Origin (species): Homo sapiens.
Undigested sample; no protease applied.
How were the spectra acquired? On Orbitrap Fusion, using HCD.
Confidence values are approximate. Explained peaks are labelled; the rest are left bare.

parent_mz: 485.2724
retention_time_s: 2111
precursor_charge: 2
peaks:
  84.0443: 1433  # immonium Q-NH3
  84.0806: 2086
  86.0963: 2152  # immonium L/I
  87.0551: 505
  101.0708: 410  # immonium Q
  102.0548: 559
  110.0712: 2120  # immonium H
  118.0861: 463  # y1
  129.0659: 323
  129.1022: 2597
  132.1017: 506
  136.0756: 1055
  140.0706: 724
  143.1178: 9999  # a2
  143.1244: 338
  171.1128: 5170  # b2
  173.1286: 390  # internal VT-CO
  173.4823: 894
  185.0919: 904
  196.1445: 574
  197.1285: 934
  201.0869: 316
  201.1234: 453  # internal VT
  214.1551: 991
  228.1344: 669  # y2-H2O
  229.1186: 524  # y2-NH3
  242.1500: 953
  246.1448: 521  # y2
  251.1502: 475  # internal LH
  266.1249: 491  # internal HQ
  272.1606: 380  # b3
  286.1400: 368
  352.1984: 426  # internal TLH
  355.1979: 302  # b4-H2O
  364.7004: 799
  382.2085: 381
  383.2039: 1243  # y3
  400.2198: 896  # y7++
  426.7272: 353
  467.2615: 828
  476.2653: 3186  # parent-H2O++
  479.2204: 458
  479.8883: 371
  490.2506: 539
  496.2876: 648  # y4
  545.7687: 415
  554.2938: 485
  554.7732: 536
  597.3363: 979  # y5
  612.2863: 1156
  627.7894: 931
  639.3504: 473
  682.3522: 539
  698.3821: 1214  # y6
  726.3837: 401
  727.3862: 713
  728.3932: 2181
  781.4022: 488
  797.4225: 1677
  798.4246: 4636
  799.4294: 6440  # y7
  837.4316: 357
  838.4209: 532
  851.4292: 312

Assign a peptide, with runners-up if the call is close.
- AVTTTLHQV - 0.99